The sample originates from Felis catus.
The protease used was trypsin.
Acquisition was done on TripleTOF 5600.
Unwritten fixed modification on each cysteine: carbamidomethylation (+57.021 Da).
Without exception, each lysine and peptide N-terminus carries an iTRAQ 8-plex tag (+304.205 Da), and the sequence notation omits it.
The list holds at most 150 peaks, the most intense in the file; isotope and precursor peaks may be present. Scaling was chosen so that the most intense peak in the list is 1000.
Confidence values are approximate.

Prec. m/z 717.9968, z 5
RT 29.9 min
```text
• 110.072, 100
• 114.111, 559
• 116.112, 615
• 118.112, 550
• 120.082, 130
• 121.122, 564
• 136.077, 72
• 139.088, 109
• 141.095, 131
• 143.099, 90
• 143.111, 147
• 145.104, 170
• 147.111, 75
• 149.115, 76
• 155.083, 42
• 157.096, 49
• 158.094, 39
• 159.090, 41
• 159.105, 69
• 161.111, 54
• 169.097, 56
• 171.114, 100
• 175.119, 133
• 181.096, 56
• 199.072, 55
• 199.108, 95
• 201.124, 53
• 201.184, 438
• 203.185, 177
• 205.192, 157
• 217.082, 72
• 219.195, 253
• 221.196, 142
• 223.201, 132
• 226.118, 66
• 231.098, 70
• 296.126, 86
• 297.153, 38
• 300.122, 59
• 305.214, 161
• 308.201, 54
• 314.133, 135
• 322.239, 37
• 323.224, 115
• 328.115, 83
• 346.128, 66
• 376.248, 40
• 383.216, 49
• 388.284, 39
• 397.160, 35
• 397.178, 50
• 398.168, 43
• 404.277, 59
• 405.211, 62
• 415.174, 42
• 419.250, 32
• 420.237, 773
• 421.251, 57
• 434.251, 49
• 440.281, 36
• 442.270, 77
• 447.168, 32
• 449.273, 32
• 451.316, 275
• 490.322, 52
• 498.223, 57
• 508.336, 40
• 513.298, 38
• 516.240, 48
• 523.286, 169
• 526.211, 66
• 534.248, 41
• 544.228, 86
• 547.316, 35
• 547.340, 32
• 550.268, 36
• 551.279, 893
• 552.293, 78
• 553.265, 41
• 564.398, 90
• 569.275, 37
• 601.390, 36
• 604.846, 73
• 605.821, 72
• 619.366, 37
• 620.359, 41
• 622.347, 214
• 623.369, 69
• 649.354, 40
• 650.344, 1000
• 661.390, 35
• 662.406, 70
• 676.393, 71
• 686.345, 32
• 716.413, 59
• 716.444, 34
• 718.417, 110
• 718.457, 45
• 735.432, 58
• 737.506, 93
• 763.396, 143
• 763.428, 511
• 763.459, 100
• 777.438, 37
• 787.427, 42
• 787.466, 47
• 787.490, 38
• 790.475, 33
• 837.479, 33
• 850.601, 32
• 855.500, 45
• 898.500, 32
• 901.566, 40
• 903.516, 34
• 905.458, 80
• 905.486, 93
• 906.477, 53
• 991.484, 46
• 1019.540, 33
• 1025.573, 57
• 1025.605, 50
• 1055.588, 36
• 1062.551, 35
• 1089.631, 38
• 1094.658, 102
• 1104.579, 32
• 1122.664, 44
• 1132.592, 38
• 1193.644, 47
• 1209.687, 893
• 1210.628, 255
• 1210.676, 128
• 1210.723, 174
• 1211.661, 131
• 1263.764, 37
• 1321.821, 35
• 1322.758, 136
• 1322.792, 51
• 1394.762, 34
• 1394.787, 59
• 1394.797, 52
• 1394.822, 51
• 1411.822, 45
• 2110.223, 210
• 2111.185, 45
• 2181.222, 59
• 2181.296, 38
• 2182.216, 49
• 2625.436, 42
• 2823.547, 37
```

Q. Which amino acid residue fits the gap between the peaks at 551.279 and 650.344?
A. Subtraction gives 99.065, which matches the residue mass of valine (V) (99.068).

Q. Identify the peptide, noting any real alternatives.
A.
- DMVLPTDTEVAPAKDAIPFKETER	0.99

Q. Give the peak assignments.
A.
reporter ion: 114.111
reporter ion: 116.112
reporter ion: 118.112
reporter ion: 121.122
y1-17: 158.094
y1: 175.119
int PTD-18: 296.126
whole tag: 305.214
int PTD: 314.133
y3: 405.211
b1: 420.237
int TDTE: 447.168
y4-18: 516.240
a2: 523.286
y4: 534.248
int PTDTE: 544.228
b2: 551.279
a3: 622.347
b3: 650.344
a4: 735.432
b4: 763.428
int PAKDA: 787.466
y17^3+: 837.479
y13^2+: 1055.588
y7-17: 1193.644
y7: 1210.676
y9: 1394.797
y13: 2110.223
y14: 2181.222
y14 isotope: 2182.216
y18: 2625.436
y20: 2823.547